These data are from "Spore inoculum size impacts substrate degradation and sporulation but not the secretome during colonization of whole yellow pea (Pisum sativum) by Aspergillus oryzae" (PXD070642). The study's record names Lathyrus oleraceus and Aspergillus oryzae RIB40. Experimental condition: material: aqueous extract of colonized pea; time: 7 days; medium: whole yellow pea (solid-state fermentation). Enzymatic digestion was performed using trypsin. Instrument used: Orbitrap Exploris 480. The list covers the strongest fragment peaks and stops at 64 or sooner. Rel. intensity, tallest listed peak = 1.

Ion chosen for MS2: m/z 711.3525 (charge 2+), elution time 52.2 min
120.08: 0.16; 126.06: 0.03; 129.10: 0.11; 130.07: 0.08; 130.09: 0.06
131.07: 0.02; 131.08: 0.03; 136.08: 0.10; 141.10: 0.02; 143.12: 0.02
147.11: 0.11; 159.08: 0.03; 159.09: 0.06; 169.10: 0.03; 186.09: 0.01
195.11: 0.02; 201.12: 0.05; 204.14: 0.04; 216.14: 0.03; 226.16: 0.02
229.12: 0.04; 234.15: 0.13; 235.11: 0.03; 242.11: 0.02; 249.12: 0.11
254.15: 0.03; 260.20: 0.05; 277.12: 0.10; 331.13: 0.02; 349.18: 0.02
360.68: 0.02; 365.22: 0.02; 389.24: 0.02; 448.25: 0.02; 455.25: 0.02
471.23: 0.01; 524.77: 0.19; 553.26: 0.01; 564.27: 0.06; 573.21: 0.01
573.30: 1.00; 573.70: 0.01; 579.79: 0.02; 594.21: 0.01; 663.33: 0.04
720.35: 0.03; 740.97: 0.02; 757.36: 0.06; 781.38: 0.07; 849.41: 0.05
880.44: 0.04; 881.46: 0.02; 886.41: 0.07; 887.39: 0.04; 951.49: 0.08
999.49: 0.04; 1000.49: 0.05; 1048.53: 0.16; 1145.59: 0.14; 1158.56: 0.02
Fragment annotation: 147.11: y1, 260.20: y2, 389.24: y3, 781.38: y6, 880.44: y7, 951.49: y8, 1048.53: y9, 524.77: y9++, 1145.59: y10, 573.30: y10++, 277.12: b2, 471.23: b4, 129.10: y1-H2O, 130.09: y1-NH3, 249.12: a2, 141.10: PA-CO internal, 169.10: PA internal, 195.11: PP internal, 365.22: PPAV internal, 120.08: immonium F, 136.08: immonium Y
Call: FEPPAVYNDELK
Probability: 99%
Next best: none in contention
PTMs: none; Chemical formula: C66H96N14O21; Monoisotopic mass: 1420.6874 Da; Error: +2.1 ppm; Explained intensity: 66%; Backbone bonds with an ion: 8 of 11; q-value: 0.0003; Neutral mass: 1420.690 Da; Stretches of unproven order: F1-E2, Y7-D9